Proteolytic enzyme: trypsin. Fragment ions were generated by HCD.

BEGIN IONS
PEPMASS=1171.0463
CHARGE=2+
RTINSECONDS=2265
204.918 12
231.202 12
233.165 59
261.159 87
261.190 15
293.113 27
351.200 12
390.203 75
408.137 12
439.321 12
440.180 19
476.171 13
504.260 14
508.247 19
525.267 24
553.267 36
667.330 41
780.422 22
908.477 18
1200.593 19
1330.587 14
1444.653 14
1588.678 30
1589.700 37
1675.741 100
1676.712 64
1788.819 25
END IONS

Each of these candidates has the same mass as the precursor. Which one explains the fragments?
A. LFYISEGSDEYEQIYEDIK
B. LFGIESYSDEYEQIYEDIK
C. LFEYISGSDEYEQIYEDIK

C

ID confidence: 99%
Labelled peaks: 233.165 = a2 | 261.159 = b2 | 293.113 = int. EY | 390.203 = b3 | 440.180 = int. FEY | 504.260 = y4 | 553.267 = b4 | 667.330 = y5 | 780.422 = y6 | 908.477 = y7 | 1200.593 = y9 | 1444.653 = y11 | 1588.678 = y13 | 1675.741 = y14 | 1788.819 = y15